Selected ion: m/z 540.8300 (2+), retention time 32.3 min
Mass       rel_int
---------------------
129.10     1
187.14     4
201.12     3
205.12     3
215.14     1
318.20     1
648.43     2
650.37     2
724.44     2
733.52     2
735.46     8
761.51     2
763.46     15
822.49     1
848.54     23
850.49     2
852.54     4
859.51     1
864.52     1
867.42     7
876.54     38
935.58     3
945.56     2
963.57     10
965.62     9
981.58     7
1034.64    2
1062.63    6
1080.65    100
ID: DLKRHIISV
How sure: secure, 99%
Modified residues: none | Formula: C48H85N15O13 | Monoisotopic mass: 1079.6451 Da | Mass error: +0.3 ppm | Explained intensity: 85% | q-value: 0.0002 | Precursor neutral mass: 1079.645 Da | Residues the ladder does not order: R4-H5
Ions assigned:
201.12 a2+
205.12 y2+
318.20 y3+
650.37 b5+
724.44 y6+
735.46 a6+
763.46 b6+
848.54 a7+
852.54 y7+
859.51 b7-NH3+
876.54 b7+
935.58 a8+
945.56 b8-H2O+
963.57 b8+
965.62 y8+
1080.65 parent+

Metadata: Sample origin: Homo sapiens. Recorded for this sample: strain: C8166; material: T cell line cells; treatment: HIV-1 IIIB infection; extract: HLA class I-bound peptides (W6/32 immunoprecipitation). Proteolytic digestion was not part of the sample preparation. The instrument in this experiment was Orbitrap Fusion Lumos.